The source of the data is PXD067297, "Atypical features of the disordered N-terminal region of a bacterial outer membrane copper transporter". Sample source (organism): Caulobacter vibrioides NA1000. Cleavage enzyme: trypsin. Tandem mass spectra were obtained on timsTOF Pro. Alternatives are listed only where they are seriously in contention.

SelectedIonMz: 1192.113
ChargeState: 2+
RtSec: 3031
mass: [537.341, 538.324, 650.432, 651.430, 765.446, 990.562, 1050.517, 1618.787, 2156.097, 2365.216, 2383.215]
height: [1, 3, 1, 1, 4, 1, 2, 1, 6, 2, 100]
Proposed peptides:
* AGVPVILDPQDDLPGSFETLGSR	90%
Modifications: none | Formula: C105H167N27O36 | Monoisotopic mass: 2382.2067 Da | Bonds covered: 6 of 22 | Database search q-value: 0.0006 | Species: Caulobacter vibrioides | Neutral mass: 2382.211 Da | Order not fixed by the main ion series: A1-V3, P4-I6, P9-Q10, D11-L13, P14-R23
Fragment matches:
537.341	b6
650.432	b7
765.446	b8
990.562	b10
1050.517	y10
1618.787	y15
2156.097	y20
2383.215	p